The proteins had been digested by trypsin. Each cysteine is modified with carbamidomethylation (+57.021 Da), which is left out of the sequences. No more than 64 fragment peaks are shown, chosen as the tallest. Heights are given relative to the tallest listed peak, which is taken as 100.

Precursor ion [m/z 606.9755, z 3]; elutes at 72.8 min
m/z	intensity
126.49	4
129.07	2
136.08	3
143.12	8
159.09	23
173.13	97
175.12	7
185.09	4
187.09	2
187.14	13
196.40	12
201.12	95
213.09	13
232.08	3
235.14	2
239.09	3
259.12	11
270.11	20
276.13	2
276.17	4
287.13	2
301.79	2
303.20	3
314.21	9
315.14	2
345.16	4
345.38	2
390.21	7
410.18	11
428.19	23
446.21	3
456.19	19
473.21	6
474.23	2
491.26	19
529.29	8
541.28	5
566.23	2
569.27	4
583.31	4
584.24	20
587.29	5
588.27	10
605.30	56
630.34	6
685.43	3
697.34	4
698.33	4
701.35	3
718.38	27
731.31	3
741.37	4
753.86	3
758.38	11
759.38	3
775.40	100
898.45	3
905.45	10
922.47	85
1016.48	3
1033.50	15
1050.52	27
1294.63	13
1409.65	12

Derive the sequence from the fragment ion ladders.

The neutral mass is 1817.905 Da for the 3+ precursor at m/z 606.9755.

y ions read from the C-terminal end; the starting point is water plus a proton (19.018):
y1 175.12: +156.10 = R
y2 276.17: +101.05 = T
y3 390.21: +114.04 = N
y4 491.26: +101.05 = T
y5 605.30: +114.04 = N
y6 718.38: +113.08 = L/I
y7 775.40: +57.02 = G
y8 922.47: +147.07 = F
y9 1050.52: +128.05 = Q
Interval from the last y ion to the full peptide (MH+): 768.39 = a stretch that the mass alone does not identify

From a start of one proton (1.007), the b ions read from the N-terminal end:
b2 201.12: +200.11 = a gap that may be L/I + S, or T + V (this step gives no order)
b3 314.21: +113.09 = L/I
b(n) 583.31: +269.10 = a stretch that the mass alone does not identify

Between the cleavages of b 583.31 and y 1050.52, by the precursor mass: 186.09 = W

These singly charged ions give only part of the sequence: {200.11}L{269.10}WQFGLNTNTR. Each L may be isoleucine.

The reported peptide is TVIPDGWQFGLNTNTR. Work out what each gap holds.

200.11: TV, 200.116 by calculation
269.10: PDG, 269.101 by calculation
Whole peptide: calculated 1817.906 Da, measured 1817.905.

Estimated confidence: 99%
What each peak is: y1+ = 175.12, y2+ = 276.17, y3+ = 390.21, y4+ = 491.26, y5+ = 605.30, y6+ = 718.38, y7+ = 775.40, y8+ = 922.47, y9+ = 1050.52, b2+ = 201.12, b3+ = 314.21, b6+ = 583.31, y4-NH3+ = 474.23, y5-H2O+ = 587.29, y5-NH3+ = 588.27, y6-NH3+ = 701.35, y7-NH3+ = 758.38, y8-NH3+ = 905.45, y9-NH3+ = 1033.50, a2+ = 173.13, internal PD-CO = 185.09, internal PD = 213.09, internal PDG = 270.11, internal QF = 276.13, internal WQ = 315.14, internal PDGW = 456.19, internal PDGWQ = 584.24, internal PDGWQF = 731.31, imm W = 159.09